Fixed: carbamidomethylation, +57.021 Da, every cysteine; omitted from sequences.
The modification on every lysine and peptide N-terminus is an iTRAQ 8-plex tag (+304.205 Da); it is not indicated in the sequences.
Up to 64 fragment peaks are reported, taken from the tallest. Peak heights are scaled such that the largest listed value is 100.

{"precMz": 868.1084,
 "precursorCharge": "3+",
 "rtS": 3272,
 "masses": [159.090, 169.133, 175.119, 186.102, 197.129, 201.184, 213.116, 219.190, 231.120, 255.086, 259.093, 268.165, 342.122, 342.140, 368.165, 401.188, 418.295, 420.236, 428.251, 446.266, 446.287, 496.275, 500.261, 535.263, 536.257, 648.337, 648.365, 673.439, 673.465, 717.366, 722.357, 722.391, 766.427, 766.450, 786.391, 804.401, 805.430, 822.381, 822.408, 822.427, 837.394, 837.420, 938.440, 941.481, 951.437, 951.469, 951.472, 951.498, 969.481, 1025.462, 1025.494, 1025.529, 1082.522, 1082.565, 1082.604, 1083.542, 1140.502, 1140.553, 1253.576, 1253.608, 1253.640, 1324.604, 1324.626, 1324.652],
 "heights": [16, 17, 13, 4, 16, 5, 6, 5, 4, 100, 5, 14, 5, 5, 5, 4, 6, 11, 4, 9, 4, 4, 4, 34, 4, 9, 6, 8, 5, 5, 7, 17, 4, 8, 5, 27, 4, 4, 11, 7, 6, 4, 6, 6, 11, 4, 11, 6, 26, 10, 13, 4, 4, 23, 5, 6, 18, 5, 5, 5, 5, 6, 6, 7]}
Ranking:
#1 DDISSFLPVAIDSTDFEASIR (very high)
Modifications: only the fixed ones
Formula: C108[13C]7H180N27[15N]O40
Mass error: -3.2 ppm
Cleavages seen: 14 of 20
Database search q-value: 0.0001
Species: Arachis hypogaea
Residues the ladder does not order: I3-S5, P8-V9, F16-E17, A18-I20
What each peak is:
175.12,y1
446.27,y4
722.39,y6
837.42,y7
938.44,y8
1025.49,y9
1140.50,y10
1253.61,y11
1324.63,y12
420.24,b1
535.26,b2
822.41,b5
969.48,b6
1082.57,b7
1025.53,y19-H2O^2
1083.54,y20-NH3^2
717.37,b4-H2O
804.40,b5-H2O
951.47,b6-H2O
941.48,a6
268.17,PVA internal
496.28,PVAID internal

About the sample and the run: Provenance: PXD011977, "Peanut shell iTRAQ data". Organism(s): Arachis hypogaea. Recorded for this sample: run type: fraction series; material: shell; extract: high-pH reversed-phase peptide fraction; itraq channels: mixed treatment conditions. The enzyme used for digestion was trypsin. MS instrument: TripleTOF 5600.